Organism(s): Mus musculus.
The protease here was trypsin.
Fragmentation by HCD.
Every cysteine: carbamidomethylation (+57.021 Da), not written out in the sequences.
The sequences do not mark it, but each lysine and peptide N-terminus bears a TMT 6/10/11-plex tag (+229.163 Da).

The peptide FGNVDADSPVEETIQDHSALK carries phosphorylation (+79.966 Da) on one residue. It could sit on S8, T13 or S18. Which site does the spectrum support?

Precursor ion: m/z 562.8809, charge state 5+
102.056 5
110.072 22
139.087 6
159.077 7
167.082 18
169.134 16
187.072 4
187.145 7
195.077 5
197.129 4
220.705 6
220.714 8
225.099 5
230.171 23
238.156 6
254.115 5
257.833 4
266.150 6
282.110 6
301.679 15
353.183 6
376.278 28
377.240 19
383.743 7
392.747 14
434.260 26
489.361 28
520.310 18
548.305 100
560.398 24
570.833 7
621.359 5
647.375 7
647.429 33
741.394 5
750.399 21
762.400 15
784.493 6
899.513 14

The modification lies on S8, hence FGNVDADS(ph)PVEETIQDHSALK. What is seen for y9++ at 621.359 and y11++ at 750.399 fits S8 and does not fit T13. The assignment to S8 agrees with y5++ at 392.747, y4 at 647.429 and y11++ at 750.399, while the assignment to S18 does not.

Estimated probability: 0.95
Ion assignments: [(102.056, "E immonium"), (110.072, "H immonium"), (159.077, "int. SA"), (169.134, "int. PV-CO"), (187.072, "int. DA"), (197.129, "int. PV"), (225.099, "int. HS"), (230.171, "intact tag"), (376.278, "y1"), (377.240, "b1"), (383.743, "y5-H2O++"), (392.747, "y5++"), (434.260, "b2"), (489.361, "y2"), (520.310, "a3"), (548.305, "b3"), (560.398, "y3"), (570.833, "y8++"), (621.359, "y9++"), (647.375, "b4"), (647.429, "y4"), (741.394, "y11-H2O++"), (750.399, "y11++"), (762.400, "b5"), (784.493, "y5"), (899.513, "y6")]